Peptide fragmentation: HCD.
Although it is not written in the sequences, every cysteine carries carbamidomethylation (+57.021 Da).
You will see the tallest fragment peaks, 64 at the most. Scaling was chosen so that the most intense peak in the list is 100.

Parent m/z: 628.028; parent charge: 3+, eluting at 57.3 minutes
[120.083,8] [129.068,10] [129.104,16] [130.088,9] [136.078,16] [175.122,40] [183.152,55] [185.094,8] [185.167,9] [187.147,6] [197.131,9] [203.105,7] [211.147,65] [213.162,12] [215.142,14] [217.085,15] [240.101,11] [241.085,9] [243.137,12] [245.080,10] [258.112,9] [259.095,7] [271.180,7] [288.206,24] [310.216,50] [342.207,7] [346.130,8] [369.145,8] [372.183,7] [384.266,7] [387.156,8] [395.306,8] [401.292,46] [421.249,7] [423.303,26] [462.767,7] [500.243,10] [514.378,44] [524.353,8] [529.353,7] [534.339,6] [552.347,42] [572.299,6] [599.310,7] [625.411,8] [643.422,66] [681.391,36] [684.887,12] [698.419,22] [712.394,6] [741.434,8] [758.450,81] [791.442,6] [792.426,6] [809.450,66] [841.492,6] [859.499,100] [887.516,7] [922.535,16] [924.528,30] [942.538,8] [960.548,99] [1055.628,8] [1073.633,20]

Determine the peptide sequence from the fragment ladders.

Neutral mass 1881.062 Da (precursor m/z 628.028, 3+).

y-ion ladder, read starting at the C-terminus, from H2O plus a proton (19.018):
y1 175.122: +156.104 = R
y2 288.206: +113.084 = L/I
y3 401.292: +113.086 = L/I
y4 514.378: +113.086 = L/I
y5 643.422: +129.044 = E
y6 758.450: +115.028 = D
y7 859.499: +101.049 = T
y8 960.548: +101.049 = T
y9 1073.633: +113.085 = L/I
From the final y ion to the full peptide (MH+): 808.44 = residues not identified by this step

The b ions, taken from the N-terminus, build up from a proton (1.007):
b2 211.147: +210.140 = a gap (could be L/I + P, in either order)
b3 310.216: +99.069 = V
b4 423.303: +113.087 = L/I
b5 552.347: +129.044 = E
b6 681.391: +129.044 = E
b7 809.450: +128.059 = Q
b8 922.535: +113.085 = L/I

The steps fix [gap 210.140]VLEEQLTTDELLLR, where a mass stands for residues that they leave open. I and L are not distinguished.

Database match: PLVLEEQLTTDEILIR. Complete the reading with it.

- PL: calculated 210.137, observed 210.140
Calculated mass 1881.046 Da; observed 1881.062 Da.

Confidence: 99%
Assigned peaks:
- 859.499: y7
- 960.548: y8
- 758.450: y6
- 643.422: y5
- 809.450: b7
- 211.147: b2
- 183.152: a2
- 310.216: b3
- 401.292: y3
- 514.378: y4
- 552.347: b5
- 175.122: y1
- 681.391: b6
- 423.303: b4
- 288.206: y2
- 1073.633: y9
- 922.535: b8
- 217.085: TD internal
- 215.142: LT internal
- 243.137: LE internal
- 213.162: LV internal
- 240.101: EQ-H2O internal
- 245.080: DE internal
- 500.243: LEEQ internal
- 258.112: EQ internal
- 185.167: LV-CO internal
- 197.131: LT-H2O internal
- 241.085: EE-H2O internal
- 346.130: TDE internal
- 625.411: y5-H2O
- 369.145: EEQ-H2O internal
- 1055.628: y9-H2O
- 395.306: a4
- 387.156: EEQ internal
- 524.353: a5
- 942.538: y8-H2O
- 185.094: TT-H2O internal
- 203.105: TT internal
- 342.207: VLE internal
- 384.266: y3-NH3
- 271.180: y2-NH3
- 421.249: y7-H2O^2
- 372.183: LEE internal
- 259.095: EE internal
- 187.147: LT-CO internal
- 792.426: b7-NH3
- 534.339: b5-H2O
- 791.442: b7-H2O
- 841.492: y7-H2O